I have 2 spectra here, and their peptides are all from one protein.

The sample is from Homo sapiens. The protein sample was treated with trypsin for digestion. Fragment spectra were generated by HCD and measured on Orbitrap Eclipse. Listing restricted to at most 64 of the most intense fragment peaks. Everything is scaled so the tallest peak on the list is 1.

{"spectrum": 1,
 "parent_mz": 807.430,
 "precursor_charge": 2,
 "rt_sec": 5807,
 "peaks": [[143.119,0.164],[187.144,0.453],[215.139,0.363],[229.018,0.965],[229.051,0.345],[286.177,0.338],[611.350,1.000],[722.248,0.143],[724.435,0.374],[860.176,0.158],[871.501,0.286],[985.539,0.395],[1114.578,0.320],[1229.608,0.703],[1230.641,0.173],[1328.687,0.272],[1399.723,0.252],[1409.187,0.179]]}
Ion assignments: 611.35 [y5], 724.44 [y6 +L], 871.50 [y7 +F], 985.54 [y8 +N], 1114.58 [y9 +E], 1328.69 [y11 +VD], 1399.72 [y12 +A], 215.14 [b2 +TL], 286.18 [b3 +A], 1229.61 [b11], 187.14 [a2]
Best hit: TLAVDENFLPELPR, 99%

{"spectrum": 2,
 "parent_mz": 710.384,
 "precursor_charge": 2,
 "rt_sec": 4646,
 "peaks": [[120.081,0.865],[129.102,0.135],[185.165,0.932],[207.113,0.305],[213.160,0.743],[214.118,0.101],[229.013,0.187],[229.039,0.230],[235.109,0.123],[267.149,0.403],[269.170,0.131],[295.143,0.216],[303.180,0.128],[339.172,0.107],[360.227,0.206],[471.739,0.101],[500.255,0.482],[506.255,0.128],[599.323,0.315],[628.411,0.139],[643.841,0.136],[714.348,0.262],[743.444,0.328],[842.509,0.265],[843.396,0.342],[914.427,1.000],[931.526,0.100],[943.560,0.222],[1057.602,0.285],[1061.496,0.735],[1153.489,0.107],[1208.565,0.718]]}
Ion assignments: 303.18 [y2 +QR], 628.41 [y5 +LVI], 743.44 [y6 +D], 842.51 [y7 +V], 943.56 [y8 +T], 1057.60 [y9 +N], 235.11 [b2 +SF], 207.11 [a2], 120.08 [immonium F]
Best hit: SFQNTVDLVIQR, 99%

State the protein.
Leucine-rich repeat-containing protein 7 (LRRC7, Q96NW7).